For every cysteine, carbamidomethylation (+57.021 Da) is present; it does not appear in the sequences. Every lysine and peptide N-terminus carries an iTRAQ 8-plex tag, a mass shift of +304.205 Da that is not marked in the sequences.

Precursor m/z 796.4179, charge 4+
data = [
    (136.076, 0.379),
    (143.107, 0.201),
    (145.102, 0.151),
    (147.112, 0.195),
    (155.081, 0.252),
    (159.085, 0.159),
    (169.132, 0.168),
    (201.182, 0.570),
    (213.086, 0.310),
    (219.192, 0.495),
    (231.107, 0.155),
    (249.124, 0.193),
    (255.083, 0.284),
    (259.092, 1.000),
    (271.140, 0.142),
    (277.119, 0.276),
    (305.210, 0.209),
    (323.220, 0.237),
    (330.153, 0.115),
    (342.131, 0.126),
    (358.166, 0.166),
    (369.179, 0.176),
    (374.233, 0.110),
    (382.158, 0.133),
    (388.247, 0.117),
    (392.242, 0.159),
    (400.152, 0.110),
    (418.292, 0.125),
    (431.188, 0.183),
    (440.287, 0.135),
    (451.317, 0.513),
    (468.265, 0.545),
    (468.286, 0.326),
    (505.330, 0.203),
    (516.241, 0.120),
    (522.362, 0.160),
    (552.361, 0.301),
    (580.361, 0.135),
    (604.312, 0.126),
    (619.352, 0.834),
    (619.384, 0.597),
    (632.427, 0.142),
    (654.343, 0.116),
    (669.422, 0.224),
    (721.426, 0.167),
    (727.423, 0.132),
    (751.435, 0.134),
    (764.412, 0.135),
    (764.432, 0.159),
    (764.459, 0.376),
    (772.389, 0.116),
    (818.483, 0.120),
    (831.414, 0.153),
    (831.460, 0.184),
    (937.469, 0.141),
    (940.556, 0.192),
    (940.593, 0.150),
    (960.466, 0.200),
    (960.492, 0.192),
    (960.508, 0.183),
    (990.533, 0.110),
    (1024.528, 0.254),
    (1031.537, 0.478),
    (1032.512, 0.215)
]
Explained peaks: {"b3": 619.384, "y1": 451.317, "b7": 1031.537, "imm(Y)": 136.076, "y7": 1024.528, "b2": 505.330, "b6": 960.492, "b5": 831.460, "b1": 392.242, "internal-QAA": 271.140, "y2": 580.361, "y4": 751.435, "internal-PDE": 342.131}
Proposed peptides: {"SINPDEAVAYGAAVQAAILSGEGNEK": "65%", "SINPDEAVAYGAAVQAAILSGEGDQK": "25%"}
Measured neutral mass: 3181.642 Da

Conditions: The sample analysed here came from Arachis hypogaea. Digest: trypsin. Data acquired on TripleTOF 5600.